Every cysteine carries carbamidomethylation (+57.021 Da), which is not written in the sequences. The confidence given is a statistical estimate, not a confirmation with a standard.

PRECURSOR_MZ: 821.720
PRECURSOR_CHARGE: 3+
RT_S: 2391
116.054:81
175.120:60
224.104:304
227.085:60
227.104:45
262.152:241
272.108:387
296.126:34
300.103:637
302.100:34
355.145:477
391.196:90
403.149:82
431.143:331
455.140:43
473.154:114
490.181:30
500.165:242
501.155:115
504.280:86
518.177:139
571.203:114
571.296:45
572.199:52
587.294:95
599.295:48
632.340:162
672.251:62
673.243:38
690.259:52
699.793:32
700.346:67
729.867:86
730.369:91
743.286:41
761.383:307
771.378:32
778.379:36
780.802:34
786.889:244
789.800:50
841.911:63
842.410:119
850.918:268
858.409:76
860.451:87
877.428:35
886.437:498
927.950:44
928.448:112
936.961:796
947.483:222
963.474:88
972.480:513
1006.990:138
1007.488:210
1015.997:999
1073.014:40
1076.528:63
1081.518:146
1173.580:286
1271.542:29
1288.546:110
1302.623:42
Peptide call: [+42.0106]-QMMSATAQNREPESVEQLESR
Confidence: 0.99
Chemical formula: C98H163N31O39S2
Monoisotopic mass: 2462.1166 Da
Bonds covered: 19 of 20
From protein: Sorting nexin-8 (SNX8, Q9Y5X2)
Residues: 355-375
Taxon: Homo sapiens
Observed mass: 2462.138 Da
Order taken from the database: Q1-M2
Fragment annotation: {"y1": 175.120, "y2": 262.152, "y3": 391.196, "y4": 504.280, "y5": 632.340, "y6": 761.383, "y7": 860.451, "y8": 947.483, "y9": 1076.528, "y10": 1173.580, "y10++": 587.294, "y11": 1302.623, "y12++": 729.867, "y13++": 786.889, "y14++": 850.918, "y15++": 886.437, "y16++": 936.961, "y17++": 972.480, "y18++": 1015.997, "y19++": 1081.518, "y13-NH3++": 778.379, "y14-H2O++": 841.911, "y14-NH3++": 842.410, "y15-H2O++": 877.428, "y16-H2O++": 927.950, "y16-NH3++": 928.448, "y17-H2O++": 963.474, "y18-H2O++": 1006.990, "y18-NH3++": 1007.488, "int EP": 227.104, "y12++ iso1": 730.369}

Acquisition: The sample was obtained from Homo sapiens. Proteins were cut into peptides with trypsin. The method of fragmentation was HCD.